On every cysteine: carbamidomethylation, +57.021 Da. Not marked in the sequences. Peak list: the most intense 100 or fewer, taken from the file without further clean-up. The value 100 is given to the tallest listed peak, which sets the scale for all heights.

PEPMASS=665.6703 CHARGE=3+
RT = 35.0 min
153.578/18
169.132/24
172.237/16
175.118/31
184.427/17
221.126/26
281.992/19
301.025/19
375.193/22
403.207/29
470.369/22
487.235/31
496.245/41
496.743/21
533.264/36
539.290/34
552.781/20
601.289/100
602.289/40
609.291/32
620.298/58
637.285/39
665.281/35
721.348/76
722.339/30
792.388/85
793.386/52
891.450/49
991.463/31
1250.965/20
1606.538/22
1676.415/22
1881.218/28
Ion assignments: 175.118 = y1, 375.193 = y3, 533.264 = y5, 620.298 = y6, 721.348 = y7, 792.388 = y8, 891.450 = y9, 637.285 = b5, 991.463 = b9, 496.245 = b9^2, 552.781 = b10^2, 487.235 = b9-H2O^2, 221.126 = a2, 609.291 = a5, 496.743 = b9^2 iso1, 793.386 = y8 iso1
Shortlist: {"TFHNHPVTGIVATSSAAER": "very strong"}
Mods: none
Precursor mass error: -4.0 ppm
Matched intensity: 57%
Bond coverage: 9 of 18
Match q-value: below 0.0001
Taxon: Nitrospira moscoviensis
Measured neutral mass: 1993.989 Da

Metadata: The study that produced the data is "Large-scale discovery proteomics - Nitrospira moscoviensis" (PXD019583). This one is from Nitrospira moscoviensis. Sample conditions: run type: fraction series; strain: M-1; genome: NZ_CP011801.1; material: cells; medium: NOB mineral salts medium with nitrite; setting: membrane bioreactor, steady state; extract: soluble protein fraction, high pH reversed-phase fractionated; fraction: high pH fraction 6. The protease used was trypsin. Spectrometer: Q Exactive.